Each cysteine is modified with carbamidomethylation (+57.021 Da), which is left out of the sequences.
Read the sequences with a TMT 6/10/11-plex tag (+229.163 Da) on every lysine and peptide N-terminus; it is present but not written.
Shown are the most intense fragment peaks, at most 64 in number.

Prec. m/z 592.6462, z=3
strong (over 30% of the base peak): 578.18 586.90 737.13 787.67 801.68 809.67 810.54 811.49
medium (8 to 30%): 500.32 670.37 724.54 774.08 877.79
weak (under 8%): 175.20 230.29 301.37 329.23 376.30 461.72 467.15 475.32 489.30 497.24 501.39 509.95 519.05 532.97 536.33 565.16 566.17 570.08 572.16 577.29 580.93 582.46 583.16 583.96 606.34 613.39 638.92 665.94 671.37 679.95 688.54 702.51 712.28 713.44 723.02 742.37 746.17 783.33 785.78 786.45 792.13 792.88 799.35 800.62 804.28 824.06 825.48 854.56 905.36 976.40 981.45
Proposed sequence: unidentified
Precursor neutral mass: 1774.917 Da

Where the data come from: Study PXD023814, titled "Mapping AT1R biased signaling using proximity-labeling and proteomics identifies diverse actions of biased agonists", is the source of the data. Sample origin: Homo sapiens. Doxycycline-induced AT1R-APEX cells, biotin-phenol/H2O2 labeling, TCA precipitation, streptavidin enrichment, LysC/trypsin on-bead digestion, SL-TMT labeling and pooling, Sep-Pak C18; Orbitrap Fusion / Fusion Lumos LC-MS/MS. Conditions of this sample: material: cells (streptavidin-enriched proximity-labeled proteins); genotype: doxycycline-inducible AT1R-APEX overexpression; extract: biotin-streptavidin enrichment; method: TMT multiplexed labeling, Orbitrap. Proteins were proteolysed with trypsin. Fragmentation method: CID. Fragment m/z values are accurate only to about 0.5.